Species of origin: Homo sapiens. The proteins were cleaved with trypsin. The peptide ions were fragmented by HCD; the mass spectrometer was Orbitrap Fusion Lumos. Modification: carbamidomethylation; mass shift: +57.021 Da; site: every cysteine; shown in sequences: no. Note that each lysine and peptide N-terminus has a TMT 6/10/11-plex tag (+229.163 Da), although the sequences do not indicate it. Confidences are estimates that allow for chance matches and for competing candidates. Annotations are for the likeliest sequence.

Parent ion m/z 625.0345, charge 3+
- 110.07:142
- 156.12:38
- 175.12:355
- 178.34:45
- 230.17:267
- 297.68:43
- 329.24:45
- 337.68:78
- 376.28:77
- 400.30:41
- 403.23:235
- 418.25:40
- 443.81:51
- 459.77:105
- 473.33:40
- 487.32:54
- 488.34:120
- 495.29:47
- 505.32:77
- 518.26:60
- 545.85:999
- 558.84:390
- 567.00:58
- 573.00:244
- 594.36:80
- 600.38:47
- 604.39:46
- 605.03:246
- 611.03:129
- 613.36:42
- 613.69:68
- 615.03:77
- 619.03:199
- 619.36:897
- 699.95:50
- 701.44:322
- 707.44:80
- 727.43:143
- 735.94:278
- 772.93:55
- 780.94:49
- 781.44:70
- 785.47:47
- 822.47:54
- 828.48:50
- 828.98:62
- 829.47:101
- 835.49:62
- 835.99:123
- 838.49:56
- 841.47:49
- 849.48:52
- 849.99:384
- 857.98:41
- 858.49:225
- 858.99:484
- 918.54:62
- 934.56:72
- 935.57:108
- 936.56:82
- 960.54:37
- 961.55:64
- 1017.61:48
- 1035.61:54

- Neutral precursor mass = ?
  1872.082 Da, from (m/z − 1.00728) × 3.

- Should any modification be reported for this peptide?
  The answer is no.

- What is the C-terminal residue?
  That is arginine (R).

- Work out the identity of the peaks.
  175.12,y1
403.23,y3
518.26,y4
337.68,y5(2+)
772.93,y11(2+)
329.24,b1
400.30,b3(2+)
443.81,b4(2+)
487.32,b5(2+)
600.38,b7(2+)
735.94,b9(2+)
785.47,b10(2+)
849.99,b11(2+)
727.43,b9-NH3(2+)
619.03,precursor-H2O(3+)
619.36,precursor-NH3(3+)
230.17,whole tag

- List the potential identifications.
  VKLSSPERDVER (99%)
Looks chimeric with: HQVIQTVHPVEK (3+, m/z 625.04): y1 376.28, b2 495.29, y2 505.32, b3 594.36, y3 604.39, y4 701.44, b4 707.44, b7 1035.61